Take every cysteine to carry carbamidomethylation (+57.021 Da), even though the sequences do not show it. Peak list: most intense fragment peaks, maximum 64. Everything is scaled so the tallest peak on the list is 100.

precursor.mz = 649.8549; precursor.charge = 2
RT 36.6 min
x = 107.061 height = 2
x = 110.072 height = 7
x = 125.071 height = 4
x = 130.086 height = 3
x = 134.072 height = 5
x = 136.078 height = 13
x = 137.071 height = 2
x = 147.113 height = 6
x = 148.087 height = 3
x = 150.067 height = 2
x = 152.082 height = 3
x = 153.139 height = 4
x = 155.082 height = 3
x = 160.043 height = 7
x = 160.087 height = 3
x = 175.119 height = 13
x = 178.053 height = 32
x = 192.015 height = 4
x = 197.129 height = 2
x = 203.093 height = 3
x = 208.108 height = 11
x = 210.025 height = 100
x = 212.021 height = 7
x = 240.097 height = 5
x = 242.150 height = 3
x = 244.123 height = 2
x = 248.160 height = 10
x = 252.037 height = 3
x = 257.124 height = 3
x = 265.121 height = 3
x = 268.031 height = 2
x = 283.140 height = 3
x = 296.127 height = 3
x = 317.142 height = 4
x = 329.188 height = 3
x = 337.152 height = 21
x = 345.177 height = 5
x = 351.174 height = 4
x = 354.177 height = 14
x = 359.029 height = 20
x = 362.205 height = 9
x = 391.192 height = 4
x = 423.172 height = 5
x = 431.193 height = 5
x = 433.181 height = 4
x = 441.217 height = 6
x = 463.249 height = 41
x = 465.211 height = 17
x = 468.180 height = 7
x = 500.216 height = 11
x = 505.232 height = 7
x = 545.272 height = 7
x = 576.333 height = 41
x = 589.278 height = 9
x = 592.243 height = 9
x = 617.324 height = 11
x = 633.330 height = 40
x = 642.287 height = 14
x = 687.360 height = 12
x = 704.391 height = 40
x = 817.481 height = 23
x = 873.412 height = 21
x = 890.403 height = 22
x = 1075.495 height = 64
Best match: QPQQLQLTNTK
Conf.: 99%
Not ruled out: none
Calculated monoisotopic mass: 1297.6990 Da; Mass error: -2.9 ppm; Share of listed intensity explained: 32%; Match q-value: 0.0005; Protein match: MDR-like ABC transporter (CHLRE_17g725200v5, A0A2K3CQM8); Protein positions: 385-395; Order not fixed by the main ion series: Q1-Q3
Identified fragments: 576.333 y(5), 463.249 y(4), 704.391 y(6), 817.481 y(7), 337.152 b(3)-NH3, 465.211 b(4)-NH3, 354.177 b(3), 687.360 y(6)-NH3, 208.108 b(2)-H2O, 248.160 y(2), 362.205 y(3), 147.113 y(1), 345.177 y(3)-NH3, 130.086 y(1)-NH3

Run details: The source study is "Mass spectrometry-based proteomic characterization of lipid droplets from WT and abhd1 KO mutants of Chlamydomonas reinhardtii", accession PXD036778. The origin of the sample is Chlamydomonas reinhardtii. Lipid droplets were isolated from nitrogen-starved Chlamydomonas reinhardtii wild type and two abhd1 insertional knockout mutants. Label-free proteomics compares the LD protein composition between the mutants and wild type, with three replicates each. Experimental condition: material: isolated lipid droplets; treatment: nitrogen starvation; genotype: wild type. The peptides result from digestion with trypsin. Measured on Q Exactive HF.